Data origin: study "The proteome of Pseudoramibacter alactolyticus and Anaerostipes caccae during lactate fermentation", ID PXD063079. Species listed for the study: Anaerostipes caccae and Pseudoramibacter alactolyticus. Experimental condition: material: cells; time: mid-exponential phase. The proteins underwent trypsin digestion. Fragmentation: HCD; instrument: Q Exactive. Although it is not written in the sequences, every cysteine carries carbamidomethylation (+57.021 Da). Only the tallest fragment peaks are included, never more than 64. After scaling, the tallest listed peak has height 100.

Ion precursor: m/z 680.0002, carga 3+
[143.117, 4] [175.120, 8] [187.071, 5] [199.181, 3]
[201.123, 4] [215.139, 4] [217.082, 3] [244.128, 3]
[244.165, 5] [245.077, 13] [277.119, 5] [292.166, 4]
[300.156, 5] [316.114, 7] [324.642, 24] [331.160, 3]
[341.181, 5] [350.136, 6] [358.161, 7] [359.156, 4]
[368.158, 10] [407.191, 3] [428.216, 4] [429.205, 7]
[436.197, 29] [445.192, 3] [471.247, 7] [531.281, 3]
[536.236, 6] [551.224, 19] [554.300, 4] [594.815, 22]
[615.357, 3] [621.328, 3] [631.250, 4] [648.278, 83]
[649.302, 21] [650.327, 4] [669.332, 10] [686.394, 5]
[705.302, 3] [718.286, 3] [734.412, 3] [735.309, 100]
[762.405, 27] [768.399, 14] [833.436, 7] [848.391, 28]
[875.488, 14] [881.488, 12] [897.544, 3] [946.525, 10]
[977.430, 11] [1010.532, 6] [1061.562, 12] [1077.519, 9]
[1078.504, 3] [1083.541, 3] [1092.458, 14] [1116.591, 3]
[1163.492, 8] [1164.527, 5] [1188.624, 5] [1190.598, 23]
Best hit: YKDEIILADEISPDTCR, probability 0.99
Mods: only the fixed ones
Molecular formula: C87H140N22O32S
Precursor error: +3.1 ppm
Explained intensity: 73%
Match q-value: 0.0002
Taxon: Anaerostipes caccae
Measured neutral mass: 2036.979 Da
Residues whose order the peaks leave open: Y1-K2, T15-C16
Peaks accounted for:
[143.117, 4][none] [175.120, 8][y1] [187.071, 5][internal AD] [199.181, 3][none]
[201.123, 4][internal IS] [215.139, 4][none] [217.082, 3][internal DT] [244.128, 3][internal KD]
[244.165, 5][none] [245.077, 13][internal DE] [277.119, 5][none] [292.166, 4][b2]
[300.156, 5][internal LAD] [316.114, 7][internal ADE] [324.642, 24][y5++] [331.160, 3][none]
[341.181, 5][none] [350.136, 6][none] [358.161, 7][internal DEI] [359.156, 4][y6-H2O++]
[368.158, 10][y6++] [407.191, 3][b3] [428.216, 4][none] [429.205, 7][none]
[436.197, 29][y3] [445.192, 3][internal DEIS] [471.247, 7][internal DEII] [531.281, 3][b9++]
[536.236, 6][b4] [551.224, 19][y4] [554.300, 4][none] [594.815, 22][none]
[615.357, 3][none] [621.328, 3][none] [631.250, 4][y5-NH3] [648.278, 83][y5]
[649.302, 21][none] [650.327, 4][none] [669.332, 10][none] [686.394, 5][none]
[705.302, 3][none] [718.286, 3][y6-NH3] [734.412, 3][a6] [735.309, 100][y6]
[762.405, 27][b6] [768.399, 14][none] [833.436, 7][none] [848.391, 28][y7]
[875.488, 14][b7] [881.488, 12][none] [897.544, 3][none] [946.525, 10][b8]
[977.430, 11][y8] [1010.532, 6][none] [1061.562, 12][b9] [1077.519, 9][none]
[1078.504, 3][none] [1083.541, 3][none] [1092.458, 14][y9] [1116.591, 3][none]
[1163.492, 8][y10] [1164.527, 5][none] [1188.624, 5][none] [1190.598, 23][b10]
Probably mixed in: SDFELVDELHR/2 at m/z 680.33, with b3 = 350.136, y5 = 669.332, y6 = 768.399, y7 = 881.488, y8 = 1010.532